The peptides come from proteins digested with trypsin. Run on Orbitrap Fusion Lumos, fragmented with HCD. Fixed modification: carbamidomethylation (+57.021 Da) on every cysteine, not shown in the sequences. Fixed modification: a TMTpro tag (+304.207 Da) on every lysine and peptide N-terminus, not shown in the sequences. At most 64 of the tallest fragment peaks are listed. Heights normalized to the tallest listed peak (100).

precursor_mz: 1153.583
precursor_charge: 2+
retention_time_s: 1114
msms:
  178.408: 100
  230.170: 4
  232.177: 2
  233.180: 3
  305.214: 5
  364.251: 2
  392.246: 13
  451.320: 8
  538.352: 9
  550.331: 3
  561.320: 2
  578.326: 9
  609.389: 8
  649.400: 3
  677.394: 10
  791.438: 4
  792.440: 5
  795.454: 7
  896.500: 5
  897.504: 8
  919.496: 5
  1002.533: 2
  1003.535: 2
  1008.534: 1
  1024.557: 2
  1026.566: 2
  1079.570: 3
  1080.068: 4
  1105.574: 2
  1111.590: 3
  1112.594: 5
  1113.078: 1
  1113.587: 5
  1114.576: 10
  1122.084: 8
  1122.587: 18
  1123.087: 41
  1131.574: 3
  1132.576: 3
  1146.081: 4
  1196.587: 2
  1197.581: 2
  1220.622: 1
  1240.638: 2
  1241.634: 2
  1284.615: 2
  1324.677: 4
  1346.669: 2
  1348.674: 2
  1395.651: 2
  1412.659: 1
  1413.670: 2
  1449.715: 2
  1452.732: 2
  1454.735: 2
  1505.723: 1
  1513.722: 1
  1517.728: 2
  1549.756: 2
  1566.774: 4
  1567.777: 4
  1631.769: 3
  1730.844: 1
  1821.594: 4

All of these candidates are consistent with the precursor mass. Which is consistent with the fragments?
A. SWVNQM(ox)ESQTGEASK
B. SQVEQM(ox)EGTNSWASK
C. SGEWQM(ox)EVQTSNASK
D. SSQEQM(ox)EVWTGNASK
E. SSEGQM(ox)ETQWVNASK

A (SWVNQM(ox)ESQTGEASK). b and y ions matched: 13 for A, 5 for B, 5 for C, 4 for D and 4 for E.

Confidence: 0.99
Assignments: 305.214 [tag ion] | 364.251 [a(1)] | 392.246 [b(1)] | 451.320 [y(1)] | 538.352 [y(2)] | 550.331 [a(2)] | 578.326 [b(2)] | 609.389 [y(3)] | 649.400 [a(3)] | 677.394 [b(3)] | 791.438 [b(4)] | 795.454 [y(5)] | 896.500 [y(6)] | 919.496 [b(5)] | 1002.533 [b(6)-CH4SO] | 1003.535 [b(6)-CH4SO isotope] | 1024.557 [y(7)] | 1111.590 [y(8)] | 1131.574 [b(7)-CH4SO] | 1132.576 [b(7)-CH4SO isotope] | 1240.638 [y(9)] | 1241.634 [y(9) isotope] | 1346.669 [b(9)-CH4SO]